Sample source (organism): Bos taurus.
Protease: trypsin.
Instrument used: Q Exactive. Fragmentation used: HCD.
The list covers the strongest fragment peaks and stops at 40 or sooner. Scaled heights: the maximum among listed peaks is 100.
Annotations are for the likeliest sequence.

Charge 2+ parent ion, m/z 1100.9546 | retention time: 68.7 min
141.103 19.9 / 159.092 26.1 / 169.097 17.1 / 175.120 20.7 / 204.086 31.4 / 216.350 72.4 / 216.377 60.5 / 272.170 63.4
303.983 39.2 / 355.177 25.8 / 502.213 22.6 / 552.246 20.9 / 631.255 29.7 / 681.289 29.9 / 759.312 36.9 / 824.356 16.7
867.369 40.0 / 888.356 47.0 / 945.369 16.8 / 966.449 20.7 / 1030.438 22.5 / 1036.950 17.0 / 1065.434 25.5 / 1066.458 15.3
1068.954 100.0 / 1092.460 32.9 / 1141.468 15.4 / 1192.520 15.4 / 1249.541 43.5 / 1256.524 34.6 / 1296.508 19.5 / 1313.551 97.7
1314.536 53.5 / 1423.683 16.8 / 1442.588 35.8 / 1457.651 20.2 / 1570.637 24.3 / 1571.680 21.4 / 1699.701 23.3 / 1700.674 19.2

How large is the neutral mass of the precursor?
2199.895 Da, found by subtracting 1.00728 from the m/z and multiplying the difference by 2.

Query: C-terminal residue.
The residue is arginine (R).

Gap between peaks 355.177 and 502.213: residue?
Difference 147.036, in line with methionine (M) with oxidation (residue mass 147.035).

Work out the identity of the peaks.
141.103	a2+
159.092	imm W
169.097	b2+
175.120	y1+
355.177	b3+
502.213	b4+
552.246	y4+
631.255	b5+
681.289	y5+
759.312	b6+
824.356	b7-CH4SO+
867.369	y6+
888.356	b7+
945.369	b8+
1030.438	y7+
1065.434	y16++
1068.954	prec-CH4SO++
1141.468	y8-H2O+
1256.524	y9+
1296.508	y10-NH3+
1313.551	y10+
1442.588	y11+
1570.637	y12+
1699.701	y13+

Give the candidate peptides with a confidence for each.
APWM(+15.99)EQEGPEYWEEM(+15.99)TR
Estimated confidence: high
Other possibilities: none

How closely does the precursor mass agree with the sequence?
Theory gives m/z 1100.9512; the error is then +3.1 ppm.

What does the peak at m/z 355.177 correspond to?
m/z 355.177 is labelled b3+, which refers to the first 3 residues (APW), charge 1+.

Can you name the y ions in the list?
y1, y4, y5, y6, y7, y9, y10, y11, y12, y13 and y16.

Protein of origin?
MHC class I heavy chain (O46779), residues 44 to 60 (other genes whose proteins hold it: 2).